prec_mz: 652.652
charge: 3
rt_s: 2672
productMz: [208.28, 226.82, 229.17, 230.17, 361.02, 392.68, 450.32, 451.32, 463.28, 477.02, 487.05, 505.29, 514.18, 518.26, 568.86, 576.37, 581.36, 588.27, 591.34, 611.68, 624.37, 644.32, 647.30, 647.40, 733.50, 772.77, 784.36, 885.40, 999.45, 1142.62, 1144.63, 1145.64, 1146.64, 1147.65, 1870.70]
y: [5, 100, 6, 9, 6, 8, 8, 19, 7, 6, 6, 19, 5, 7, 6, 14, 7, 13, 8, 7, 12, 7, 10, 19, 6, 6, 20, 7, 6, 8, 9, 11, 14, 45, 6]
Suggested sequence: [TMTpro]-ASLAM[Oxidation]YNTHEEVDR, 0.65; alternatively [TMTpro]-ASIAM[Oxidation]YNTHEEVDR, 0.35
The sequence fits with Ile and with Leu.
Measured neutral mass: 1954.934 Da
Explained peaks under the best match:
- y4, 518.26
- y5, 647.30
- y6, 784.36
- y6++, 392.68
- y7, 885.40
- y8, 999.45
- b2, 463.28
- b3, 576.37
- b4, 647.40

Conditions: Proteolysis: trypsin. Acquisition instrument: Orbitrap Fusion Lumos.